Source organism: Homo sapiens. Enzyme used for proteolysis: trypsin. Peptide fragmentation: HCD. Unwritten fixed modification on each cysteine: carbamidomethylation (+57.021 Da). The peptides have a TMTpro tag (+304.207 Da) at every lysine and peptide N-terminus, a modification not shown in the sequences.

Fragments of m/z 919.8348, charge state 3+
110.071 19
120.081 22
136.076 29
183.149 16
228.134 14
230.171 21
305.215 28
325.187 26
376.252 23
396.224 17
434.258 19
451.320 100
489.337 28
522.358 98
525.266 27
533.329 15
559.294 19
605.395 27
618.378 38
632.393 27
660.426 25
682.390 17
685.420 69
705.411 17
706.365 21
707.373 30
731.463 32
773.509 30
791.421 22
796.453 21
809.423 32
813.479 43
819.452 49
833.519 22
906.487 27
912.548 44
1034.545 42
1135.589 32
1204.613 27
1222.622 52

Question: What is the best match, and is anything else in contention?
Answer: AIESNSQTSPLNAEVVQYAK
Confidence: 0.99

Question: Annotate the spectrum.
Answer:
ion	m/z
immonium Y	136.076
LN internal	228.134
intact tag	305.215
PLN internal	325.187
b1	376.252
PLNA internal	396.224
y1	451.320
b2	489.337
y2	522.358
PLNAE internal	525.266
b3	618.378
y3	685.420
b4	705.411
y4-NH3	796.453
y4	813.479
b5	819.452
b6	906.487
y5	912.548
b7	1034.545
b8	1135.589
b9-H2O	1204.613
b9	1222.622

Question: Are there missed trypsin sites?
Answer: Count: 0.

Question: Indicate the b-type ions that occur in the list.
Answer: b1, b2, b3, b4, b5, b6, b7, b8 and b9.